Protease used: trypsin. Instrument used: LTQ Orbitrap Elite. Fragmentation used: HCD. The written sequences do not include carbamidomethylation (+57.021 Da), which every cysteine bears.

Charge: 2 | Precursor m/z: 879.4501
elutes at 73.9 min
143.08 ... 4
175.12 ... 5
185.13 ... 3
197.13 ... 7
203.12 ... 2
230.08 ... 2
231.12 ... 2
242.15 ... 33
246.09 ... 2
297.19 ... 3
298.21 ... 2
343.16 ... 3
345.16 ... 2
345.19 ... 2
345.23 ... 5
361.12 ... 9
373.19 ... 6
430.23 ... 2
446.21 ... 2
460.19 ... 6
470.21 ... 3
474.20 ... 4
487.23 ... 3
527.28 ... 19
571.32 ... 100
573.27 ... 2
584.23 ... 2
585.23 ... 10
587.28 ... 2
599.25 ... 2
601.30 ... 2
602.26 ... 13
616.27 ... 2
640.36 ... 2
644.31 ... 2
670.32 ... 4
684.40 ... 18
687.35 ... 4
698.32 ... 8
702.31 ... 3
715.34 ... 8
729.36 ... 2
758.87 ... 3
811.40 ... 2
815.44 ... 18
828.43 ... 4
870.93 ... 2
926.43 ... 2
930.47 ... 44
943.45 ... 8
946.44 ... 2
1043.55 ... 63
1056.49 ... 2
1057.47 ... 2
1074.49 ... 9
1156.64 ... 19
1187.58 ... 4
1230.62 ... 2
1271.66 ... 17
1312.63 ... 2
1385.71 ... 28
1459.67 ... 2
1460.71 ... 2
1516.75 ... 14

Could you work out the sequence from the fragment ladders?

The neutral mass calculated from the precursor m/z 879.4501 and charge 2+ is 1756.886 Da.

y series, reading in from the C-terminus, initial value water plus a proton (19.018):
y1 175.12: +156.10 = R
y3 345.23: +170.11 = a gap that may be A + V, or G + L/I (this step gives no order)
y5 571.32: +226.09 = a gap that may be E + P (this step gives no order)
y6 684.40: +113.08 = L/I
y7 815.44: +131.04 = M
y8 930.47: +115.03 = D
y9 1043.55: +113.08 = L/I
y10 1156.64: +113.09 = L/I
y11 1271.66: +115.02 = D
y12 1385.71: +114.05 = N
y13 1516.75: +131.04 = M
The last y ion falls 241.14 short of MH+, which corresponds to a gap that may be L/I + Q (this step gives no order)

From the N-terminus, the b series, with one proton (1.007) as its origin:
b2 143.08: +142.07 = a gap consistent with A + A
b3 242.15: +99.07 = V
b4 373.19: +131.04 = M
b5 487.23: +114.04 = N
b6 602.26: +115.03 = D
b7 715.34: +113.08 = L/I
b8 828.43: +113.09 = L/I
b9 943.45: +115.02 = D
b10 1074.49: +131.04 = M
b11 1187.58: +113.09 = L/I

What the steps support is <gap 142.07>VMNDLLDML<gap 226.09><gap 170.11>R; they leave the rest open. Leu and Ile weigh the same, so both are written L.

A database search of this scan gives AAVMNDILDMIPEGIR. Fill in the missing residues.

- AA: calculated 142.074, observed 142.07
- PE: calculated 226.095, observed 226.09
- GI: calculated 170.106, observed 170.11
Total: 1756.885 Da calculated, 1756.886 Da from the precursor.

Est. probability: 0.99
Labelled peaks: 571.32 is y5; 1043.55 is y9; 930.47 is y8; 242.15 is b3; 1385.71 is y12; 1156.64 is y10; 815.44 is y7; 684.40 is y6; 1271.66 is y11; 1516.75 is y13; 602.26 is b6; 585.23 is b6-NH3; 361.12 is int(MND); 1074.49 is b10; 943.45 is b9; 715.34 is b7; 698.32 is b7-NH3; 460.19 is int(VMND); 373.19 is b4; 345.23 is y3; 175.12 is y1; 474.20 is int(MNDI); 143.08 is b2; 828.43 is b8; 687.35 is a7; 1187.58 is b11; 487.23 is b5; 758.87 is y13(2+); 470.21 is b5-NH3; 343.16 is int(NDI); 811.40 is b8-NH3; 1057.47 is b10-NH3; 345.19 is a4; 1056.49 is b10-H2O; 926.43 is b9-NH3; 246.09 is int(MN); 231.12 is int(VM); 870.93 is precursor-NH3(2+); 230.08 is int(ND); 203.12 is int(VM-CO); 345.16 is int(VMN)